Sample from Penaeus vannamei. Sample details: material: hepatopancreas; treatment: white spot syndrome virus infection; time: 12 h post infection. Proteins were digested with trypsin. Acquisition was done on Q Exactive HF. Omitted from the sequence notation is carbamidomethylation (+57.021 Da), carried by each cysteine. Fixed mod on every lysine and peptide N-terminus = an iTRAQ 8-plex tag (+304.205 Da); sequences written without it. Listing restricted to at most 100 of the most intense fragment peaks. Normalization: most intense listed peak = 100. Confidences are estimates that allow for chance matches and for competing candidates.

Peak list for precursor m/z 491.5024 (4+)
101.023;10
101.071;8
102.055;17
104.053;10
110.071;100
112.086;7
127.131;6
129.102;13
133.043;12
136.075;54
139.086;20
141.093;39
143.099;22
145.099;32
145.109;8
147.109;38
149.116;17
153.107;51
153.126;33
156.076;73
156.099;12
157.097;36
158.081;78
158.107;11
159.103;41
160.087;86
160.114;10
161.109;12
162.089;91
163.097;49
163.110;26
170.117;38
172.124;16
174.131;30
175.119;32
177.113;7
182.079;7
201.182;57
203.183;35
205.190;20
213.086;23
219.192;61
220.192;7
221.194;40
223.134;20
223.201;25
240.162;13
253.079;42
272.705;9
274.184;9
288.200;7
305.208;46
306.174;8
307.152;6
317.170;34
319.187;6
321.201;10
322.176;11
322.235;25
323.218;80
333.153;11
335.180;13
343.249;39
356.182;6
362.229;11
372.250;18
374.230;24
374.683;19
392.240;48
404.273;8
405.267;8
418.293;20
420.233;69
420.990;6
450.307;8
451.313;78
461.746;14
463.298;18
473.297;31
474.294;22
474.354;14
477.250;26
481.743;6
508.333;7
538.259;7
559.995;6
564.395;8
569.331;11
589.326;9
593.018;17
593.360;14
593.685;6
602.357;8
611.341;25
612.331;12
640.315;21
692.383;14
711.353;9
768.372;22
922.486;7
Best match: DGYAGVSSPDVCK 90%
Modified residues: only the fixed ones
Theoretical neutral mass: 1961.9978 Da
Precursor mass error: -8.8 ppm
Taxon: Penaeus vannamei
Labelled peaks: y1 (451.313) | b1 (420.233) | Y immonium (136.075) | a1 (392.240) | cleaved tag (305.208) | b2 (477.250) | y2 (611.341) | b5 (768.372) | b3 (640.315) | y5++ (461.746) | C(cam) immonium (133.043) | b4 (711.353) | y2++ (306.174) | y5 (922.486)